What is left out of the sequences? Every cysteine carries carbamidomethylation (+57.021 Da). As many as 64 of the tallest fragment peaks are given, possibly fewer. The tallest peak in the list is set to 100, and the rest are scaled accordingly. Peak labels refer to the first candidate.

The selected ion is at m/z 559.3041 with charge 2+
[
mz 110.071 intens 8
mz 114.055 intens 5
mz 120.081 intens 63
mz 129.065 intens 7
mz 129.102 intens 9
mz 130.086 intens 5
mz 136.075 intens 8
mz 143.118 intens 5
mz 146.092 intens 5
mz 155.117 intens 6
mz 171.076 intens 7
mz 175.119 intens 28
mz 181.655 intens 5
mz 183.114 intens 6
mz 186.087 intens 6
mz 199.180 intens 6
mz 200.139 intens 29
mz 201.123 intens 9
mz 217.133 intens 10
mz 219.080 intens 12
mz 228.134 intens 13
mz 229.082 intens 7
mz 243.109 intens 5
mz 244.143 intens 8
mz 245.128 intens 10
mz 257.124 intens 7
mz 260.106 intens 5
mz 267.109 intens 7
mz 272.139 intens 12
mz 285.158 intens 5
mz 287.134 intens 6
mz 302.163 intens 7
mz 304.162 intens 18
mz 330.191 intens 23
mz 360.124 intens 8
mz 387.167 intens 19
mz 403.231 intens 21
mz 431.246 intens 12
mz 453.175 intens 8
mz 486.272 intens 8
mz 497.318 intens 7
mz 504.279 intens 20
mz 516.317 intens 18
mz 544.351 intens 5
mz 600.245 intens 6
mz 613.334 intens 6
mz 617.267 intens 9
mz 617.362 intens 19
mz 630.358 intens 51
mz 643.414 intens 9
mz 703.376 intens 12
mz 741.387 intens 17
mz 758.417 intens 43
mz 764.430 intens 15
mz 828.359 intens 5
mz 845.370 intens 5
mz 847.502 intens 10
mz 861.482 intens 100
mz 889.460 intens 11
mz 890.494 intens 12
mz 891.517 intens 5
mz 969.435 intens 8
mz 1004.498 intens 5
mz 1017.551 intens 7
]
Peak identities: 175.119 (y1); 304.162 (y2); 504.279 (y4); 617.362 (y5); 764.430 (y6); 861.482 (y7); 431.246 (y7++); 129.065 (b2); 257.124 (b3); 287.134 (y2-NH3); 486.272 (y4-H2O); 120.081 (Imm-F)
Top hit: AGQPFLSIER (99%)
Molecular formula: C50H80N14O15; Calculated mass: 1116.5928 Da; Intensity explained: 36%; Measured neutral mass: 1116.594 Da

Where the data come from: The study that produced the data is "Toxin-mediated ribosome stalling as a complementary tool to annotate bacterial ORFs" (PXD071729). Sample from Mycobacterium tuberculosis H37Rv. The peptides result from digestion with trypsin. The instrument in this experiment was Orbitrap Eclipse.